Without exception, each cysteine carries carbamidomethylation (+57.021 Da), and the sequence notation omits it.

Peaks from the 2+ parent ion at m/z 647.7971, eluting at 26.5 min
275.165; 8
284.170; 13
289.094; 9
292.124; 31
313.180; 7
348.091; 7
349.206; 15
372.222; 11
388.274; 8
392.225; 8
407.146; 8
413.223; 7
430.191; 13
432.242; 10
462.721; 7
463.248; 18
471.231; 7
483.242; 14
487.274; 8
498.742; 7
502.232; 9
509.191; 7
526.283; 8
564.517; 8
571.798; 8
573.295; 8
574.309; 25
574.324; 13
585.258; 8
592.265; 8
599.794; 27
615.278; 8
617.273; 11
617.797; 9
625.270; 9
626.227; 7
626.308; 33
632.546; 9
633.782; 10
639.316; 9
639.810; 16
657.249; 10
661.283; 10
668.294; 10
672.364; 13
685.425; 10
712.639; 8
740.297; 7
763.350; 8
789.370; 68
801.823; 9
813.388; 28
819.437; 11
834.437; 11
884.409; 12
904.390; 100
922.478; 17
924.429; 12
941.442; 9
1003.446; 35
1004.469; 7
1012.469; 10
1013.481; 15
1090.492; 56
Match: GFSVDYYNTTK
ID confidence: 0.99
Mods: none; Elemental formula: C59H83N13O20; Mass error: -6.2 ppm; Share of listed intensity explained: 39%; Bond coverage: 7 of 10; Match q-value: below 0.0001; Precursor neutral mass: 1293.580 Da; Stretches of unproven order: G1-F2, T9-K11
Explained peaks:
292.124  b3
349.206  y3
463.248  y4
502.232  y8 2+
626.308  y5
789.370  y6
904.390  y7
1003.446  y8
1090.492  y9

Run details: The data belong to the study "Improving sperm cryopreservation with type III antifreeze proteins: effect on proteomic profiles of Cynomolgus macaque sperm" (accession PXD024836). The sample: organism: Macaca fascicularis; material: sperm. Protease used: trypsin. Which instrument? timsTOF Pro.